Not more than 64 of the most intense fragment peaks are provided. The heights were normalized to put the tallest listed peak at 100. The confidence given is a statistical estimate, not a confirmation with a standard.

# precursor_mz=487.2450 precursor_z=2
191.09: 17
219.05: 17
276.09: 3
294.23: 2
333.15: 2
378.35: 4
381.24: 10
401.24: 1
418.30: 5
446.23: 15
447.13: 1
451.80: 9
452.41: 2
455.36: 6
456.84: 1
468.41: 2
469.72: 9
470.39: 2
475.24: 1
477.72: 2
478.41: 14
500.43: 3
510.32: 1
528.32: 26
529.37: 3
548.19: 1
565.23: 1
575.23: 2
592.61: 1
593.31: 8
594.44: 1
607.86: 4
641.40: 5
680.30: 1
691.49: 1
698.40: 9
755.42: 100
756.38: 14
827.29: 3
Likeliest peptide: AFGGLFSM[+15.9949]K
Est. probability: 0.99
Chemical formula: C45H68N10O12S
Calculated mass: 972.4739 Da
Error: +1.6 ppm
Share of listed intensity explained: 85%
Bond coverage: 7 of 8
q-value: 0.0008
Annotated peaks: [(381.24, "y3"), (528.32, "y4"), (641.40, "y5"), (698.40, "y6"), (755.42, "y7"), (378.35, "y7^2+"), (451.80, "y8^2+"), (219.05, "b2"), (333.15, "b4"), (446.23, "b5"), (593.31, "b6"), (827.29, "b8"), (191.09, "a2"), (418.30, "a5"), (478.41, "parent-H2O^2+"), (447.13, "b5 13C"), (529.37, "y4 13C"), (594.44, "b6 13C"), (756.38, "y7 13C")]

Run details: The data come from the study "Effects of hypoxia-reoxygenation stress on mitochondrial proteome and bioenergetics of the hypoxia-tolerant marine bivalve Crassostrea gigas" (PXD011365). Taxonomy: Magallana gigas. The sample: material: gill mitochondria. Enzymatic digestion was performed using trypsin. Fragmentation type: CID. Fragments were measured at unit resolution, so match them within 0.5 m/z.